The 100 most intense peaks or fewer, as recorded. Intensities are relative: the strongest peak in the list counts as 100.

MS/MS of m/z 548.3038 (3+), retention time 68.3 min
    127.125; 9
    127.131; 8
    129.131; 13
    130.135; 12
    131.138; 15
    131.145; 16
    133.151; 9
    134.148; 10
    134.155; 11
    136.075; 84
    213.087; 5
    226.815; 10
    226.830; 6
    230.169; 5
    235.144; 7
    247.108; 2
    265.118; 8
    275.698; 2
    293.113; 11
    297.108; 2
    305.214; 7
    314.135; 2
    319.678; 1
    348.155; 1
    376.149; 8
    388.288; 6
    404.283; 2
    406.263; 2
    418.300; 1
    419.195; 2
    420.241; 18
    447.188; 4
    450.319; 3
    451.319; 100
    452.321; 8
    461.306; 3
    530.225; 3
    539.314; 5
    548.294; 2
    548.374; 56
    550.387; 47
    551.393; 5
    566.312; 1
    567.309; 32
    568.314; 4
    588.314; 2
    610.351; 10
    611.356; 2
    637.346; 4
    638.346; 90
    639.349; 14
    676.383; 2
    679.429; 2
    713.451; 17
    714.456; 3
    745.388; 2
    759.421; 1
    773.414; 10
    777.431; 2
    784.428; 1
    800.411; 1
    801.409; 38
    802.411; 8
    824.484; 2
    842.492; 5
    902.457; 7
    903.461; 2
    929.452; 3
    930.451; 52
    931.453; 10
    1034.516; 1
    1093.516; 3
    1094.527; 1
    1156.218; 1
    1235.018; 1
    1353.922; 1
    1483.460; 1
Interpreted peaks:
m/z 127.13: tag reporter
m/z 127.13: tag reporter
m/z 129.13: tag reporter
m/z 130.14: tag reporter
m/z 131.14: tag reporter
m/z 131.15: tag reporter
m/z 133.15: tag reporter
m/z 134.15: tag reporter
m/z 134.16: tag reporter
m/z 136.08: immonium Y
m/z 265.12: internal-YE-CO
m/z 275.70: y2(2+)
m/z 293.11: internal-YE
m/z 305.21: intact tag
m/z 420.24: b1
m/z 451.32: y1
m/z 452.32: y1 isotope
m/z 539.31: a2
m/z 550.39: y2
m/z 551.39: y2 isotope
m/z 567.31: b2
m/z 568.31: b2 isotope
m/z 610.35: a3
m/z 611.36: a3 isotope
m/z 638.35: b3
m/z 639.35: b3 isotope
m/z 713.45: y3
m/z 714.46: y3 isotope
m/z 773.41: a4
m/z 801.41: b4
m/z 802.41: b4 isotope
m/z 824.48: y4-H2O
m/z 842.49: y4
m/z 902.46: a5
m/z 903.46: a5 isotope
m/z 930.45: b5
m/z 931.45: b5 isotope
m/z 1093.52: b6
m/z 1094.53: b6 isotope
Potential peptides:
#1 [TMTpro]-DFAYEYVK[TMTpro] [almost certain]
Elemental formula: C66[13C]14H117N11[15N]4O21; Theoretical neutral mass: 1641.8900 Da; Precursor error: -0.2 ppm; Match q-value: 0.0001; Protein match: Putative membrane protein (Bd0152, Q6MRD6); Taxon: Bdellovibrio bacteriovorus; Observed mass: 1641.890 Da; Residues the ladder does not order: none

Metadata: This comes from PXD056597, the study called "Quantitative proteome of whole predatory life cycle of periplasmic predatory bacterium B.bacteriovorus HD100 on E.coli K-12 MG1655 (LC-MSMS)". Species sampled: Bdellovibrio bacteriovorus HD100. The sample: strain: HD100 and K-12 MG1655; material: cell pellet; genotype: wild type; medium: Ca/HEPES buffer. Enzyme used for proteolysis: trypsin. Tandem mass spectra were obtained on Orbitrap Fusion Lumos.